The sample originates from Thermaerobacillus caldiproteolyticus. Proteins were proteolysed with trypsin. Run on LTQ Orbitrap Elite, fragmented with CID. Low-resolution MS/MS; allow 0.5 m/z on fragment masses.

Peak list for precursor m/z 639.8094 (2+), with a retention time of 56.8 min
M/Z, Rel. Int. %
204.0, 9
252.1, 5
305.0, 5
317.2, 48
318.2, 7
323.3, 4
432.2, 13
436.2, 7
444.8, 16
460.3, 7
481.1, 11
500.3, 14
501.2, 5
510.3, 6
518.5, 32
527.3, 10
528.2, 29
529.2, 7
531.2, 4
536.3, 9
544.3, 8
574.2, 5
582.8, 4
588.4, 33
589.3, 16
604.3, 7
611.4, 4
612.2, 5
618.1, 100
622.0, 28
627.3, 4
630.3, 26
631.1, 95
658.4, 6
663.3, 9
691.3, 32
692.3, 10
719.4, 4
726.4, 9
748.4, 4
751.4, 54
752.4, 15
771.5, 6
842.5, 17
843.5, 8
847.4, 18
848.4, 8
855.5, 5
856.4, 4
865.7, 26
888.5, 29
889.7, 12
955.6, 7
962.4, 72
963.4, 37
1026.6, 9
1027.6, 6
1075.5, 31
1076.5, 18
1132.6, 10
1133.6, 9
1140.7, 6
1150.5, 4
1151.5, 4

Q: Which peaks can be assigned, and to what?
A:
204.0	y(2)
317.2	y(3)
432.2	y(4)
444.8	y(8)++
500.3	a(5)
510.3	b(5)-H2O
518.5	y(9)++
528.2	b(5)
529.2	b(5) iso1
531.2	y(5)
582.8	y(10)++
588.4	y(6)
589.3	y(6) iso1
611.4	y(11)++
631.1	p-H2O++
663.3	a(6)
691.3	b(6)
692.3	b(6) iso1
748.4	b(7)
751.4	y(7)
752.4	y(7) iso1
847.4	b(8)
848.4	b(8) iso1
888.5	y(8)
889.7	y(8) iso1
962.4	b(9)
963.4	b(9) iso1
1075.5	b(10)
1076.5	b(10) iso1
1132.6	b(11)
1133.6	b(11) iso1

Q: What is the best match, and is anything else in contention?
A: GGEFHYGVDIGK [99%]

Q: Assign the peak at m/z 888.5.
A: m/z 888.5 represents y(8), namely the last 8 residues (HYGVDIGK), charge 1+.

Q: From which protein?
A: Peptidoglycan hydrolase CwlO-like protein (HNR31_002572, A0A7V9Z826), residues 329 to 340.